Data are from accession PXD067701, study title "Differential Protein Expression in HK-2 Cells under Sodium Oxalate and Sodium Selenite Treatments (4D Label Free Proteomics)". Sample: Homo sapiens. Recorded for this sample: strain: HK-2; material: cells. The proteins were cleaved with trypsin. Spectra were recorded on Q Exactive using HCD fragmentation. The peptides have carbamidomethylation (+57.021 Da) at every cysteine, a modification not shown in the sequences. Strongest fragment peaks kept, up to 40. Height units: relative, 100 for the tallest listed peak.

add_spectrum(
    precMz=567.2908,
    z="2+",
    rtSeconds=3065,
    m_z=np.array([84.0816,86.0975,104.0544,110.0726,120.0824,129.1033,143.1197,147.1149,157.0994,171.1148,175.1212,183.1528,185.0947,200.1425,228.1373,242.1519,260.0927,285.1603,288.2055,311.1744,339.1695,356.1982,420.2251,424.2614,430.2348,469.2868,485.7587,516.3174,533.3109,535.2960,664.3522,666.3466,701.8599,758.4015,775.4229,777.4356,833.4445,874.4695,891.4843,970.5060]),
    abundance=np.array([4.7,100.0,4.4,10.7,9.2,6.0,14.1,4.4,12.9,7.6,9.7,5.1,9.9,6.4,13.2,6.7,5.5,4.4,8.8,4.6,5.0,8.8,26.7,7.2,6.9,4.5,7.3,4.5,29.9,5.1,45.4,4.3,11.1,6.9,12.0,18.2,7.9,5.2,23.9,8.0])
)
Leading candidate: DGSVCVLDLR, more likely than not, 70%
Assigned peaks: {"y1": 175.1212, "y2": 288.2055, "y4": 516.3174, "y6": 775.4229, "b3": 260.0927, "y6-17": 758.4015, "L/I immonium": 86.0975}